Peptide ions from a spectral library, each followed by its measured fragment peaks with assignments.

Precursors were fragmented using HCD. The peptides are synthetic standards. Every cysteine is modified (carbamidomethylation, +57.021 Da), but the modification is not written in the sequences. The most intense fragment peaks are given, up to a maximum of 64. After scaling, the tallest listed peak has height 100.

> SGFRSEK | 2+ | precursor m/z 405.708
[112.076,4%],
[117.066,11%] [a2+],
[120.081,23%] [F immonium],
[129.102,93%] [y1-H2O+],
[130.086,31%] [y1-NH3+],
[136.075,6%],
[145.061,16%] [b2+],
[147.113,59%] [y1+],
[175.119,12%],
[199.180,22%],
[226.155,4%],
[227.175,8%],
[243.117,36%],
[246.127,7%],
[258.144,6%] [y2-H2O+],
[274.121,6%] [b3-H2O+],
[284.694,5%],
[292.131,4%] [b3+],
[309.113,27%],
[313.178,4%],
[318.657,6%],
[327.039,19%],
[327.881,8%],
[333.681,9%] [y5++],
[345.866,9%],
[348.745,13%],
[356.266,7%],
[362.193,31%] [y6++],
[363.186,7%] [y3+],
[375.249,5%],
[377.223,18%],
[383.750,5%],
[384.971,4%],
[387.243,5%],
[390.702,6%],
[396.279,5%],
[396.703,34%] [precursor-H2O++],
[397.243,9%],
[397.695,6%],
[420.365,4%],
[448.230,6%] [b4+],
[454.302,5%],
[470.716,4%],
[474.034,4%],
[479.230,7%],
[487.743,12%],
[517.163,4%],
[519.288,10%] [y4+],
[535.261,7%] [b5+],
[535.359,4%],
[604.283,6%],
[621.031,4%],
[636.309,23%] [a6+],
[648.345,9%] [y5-H2O+],
[664.304,100%] [b6+],
[664.448,4%],
[666.358,22%] [y5+],
[682.316,27%],
[705.370,5%] [y6-H2O+],
[706.355,6%] [y6-NH3+],
[723.377,13%] [y6+],
[732.378,7%],
[732.938,4%],
[792.361,4%]
Estimated probability: 99%